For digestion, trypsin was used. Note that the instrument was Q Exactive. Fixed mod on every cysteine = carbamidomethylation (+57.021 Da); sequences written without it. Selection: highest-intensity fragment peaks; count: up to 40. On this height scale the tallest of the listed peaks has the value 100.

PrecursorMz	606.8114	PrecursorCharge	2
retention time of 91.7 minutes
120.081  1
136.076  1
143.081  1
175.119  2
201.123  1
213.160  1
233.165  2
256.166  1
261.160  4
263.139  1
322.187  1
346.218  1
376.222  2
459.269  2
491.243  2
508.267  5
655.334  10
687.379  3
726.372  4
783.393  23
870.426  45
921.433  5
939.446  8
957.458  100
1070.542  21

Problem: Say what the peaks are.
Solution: 175.119 [y1]; 322.187 [y2]; 508.267 [y3]; 655.334 [y4]; 726.372 [y5]; 783.393 [y6]; 870.426 [y7]; 957.458 [y8]; 1070.542 [y9]; 143.081 [b2]; 256.166 [b3]; 491.243 [y3-NH3]; 939.446 [y8-H2O]; 201.123 [int(LS)]; 120.081 [F immonium]

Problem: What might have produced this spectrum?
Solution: AALSSGAFWFR (prob. 99%)